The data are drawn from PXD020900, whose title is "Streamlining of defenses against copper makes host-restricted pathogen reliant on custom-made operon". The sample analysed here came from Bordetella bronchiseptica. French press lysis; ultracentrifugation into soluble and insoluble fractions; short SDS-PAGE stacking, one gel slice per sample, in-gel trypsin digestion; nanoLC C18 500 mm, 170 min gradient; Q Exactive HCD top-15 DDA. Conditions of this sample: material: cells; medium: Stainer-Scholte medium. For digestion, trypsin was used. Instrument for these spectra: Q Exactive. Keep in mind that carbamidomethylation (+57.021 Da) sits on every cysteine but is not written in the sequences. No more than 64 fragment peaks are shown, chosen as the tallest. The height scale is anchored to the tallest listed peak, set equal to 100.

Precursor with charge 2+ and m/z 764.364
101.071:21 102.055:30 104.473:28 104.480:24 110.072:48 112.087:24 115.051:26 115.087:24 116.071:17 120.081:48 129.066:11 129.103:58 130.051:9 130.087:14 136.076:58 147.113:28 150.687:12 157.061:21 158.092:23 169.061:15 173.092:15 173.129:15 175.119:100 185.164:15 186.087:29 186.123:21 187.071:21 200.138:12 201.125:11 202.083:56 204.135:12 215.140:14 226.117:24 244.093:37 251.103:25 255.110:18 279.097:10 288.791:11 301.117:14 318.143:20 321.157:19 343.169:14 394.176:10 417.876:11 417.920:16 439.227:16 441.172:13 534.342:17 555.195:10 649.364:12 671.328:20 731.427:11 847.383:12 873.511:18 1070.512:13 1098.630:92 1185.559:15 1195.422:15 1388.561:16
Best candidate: ADRDFQNLETYR [0.99]
Modifications: none
Chemical formula: C65H98N20O23
Cleavages seen: 6 of 11
Protein's organism: Bordetella bronchiseptica
Neutral mass: 1526.713 Da
Peak assignments:
101.071 21 immonium Q
102.055 30 immonium E
104.473 28 n/a
104.480 24 n/a
110.072 48 n/a
112.087 24 immonium R-NH3
115.051 26 n/a
115.087 24 n/a
116.071 17 n/a
120.081 48 immonium F
129.066 11 n/a
129.103 58 n/a
130.051 9 n/a
130.087 14 n/a
136.076 58 immonium Y
147.113 28 n/a
150.687 12 n/a
157.061 21 n/a
158.092 23 y1-NH3
169.061 15 b2-H2O
173.092 15 n/a
173.129 15 n/a
175.119 100 y1
185.164 15 n/a
186.087 29 n/a
186.123 21 n/a
187.071 21 b2
200.138 12 n/a
201.125 11 n/a
202.083 56 n/a
204.135 12 n/a
215.140 14 n/a
226.117 24 n/a
244.093 37 n/a
251.103 25 n/a
255.110 18 n/a
279.097 10 n/a
288.791 11 n/a
301.117 14 n/a
318.143 20 n/a
321.157 19 y2-NH3
343.169 14 b3
394.176 10 n/a
417.876 11 n/a
417.920 16 n/a
439.227 16 y3
441.172 13 b4-NH3
534.342 17 n/a
555.195 10 n/a
649.364 12 n/a
671.328 20 y10(2+)
731.427 11 n/a
847.383 12 b7
873.511 18 n/a
1070.512 13 y8
1098.630 92 n/a
1185.559 15 y9
1195.422 15 n/a
1388.561 16 n/a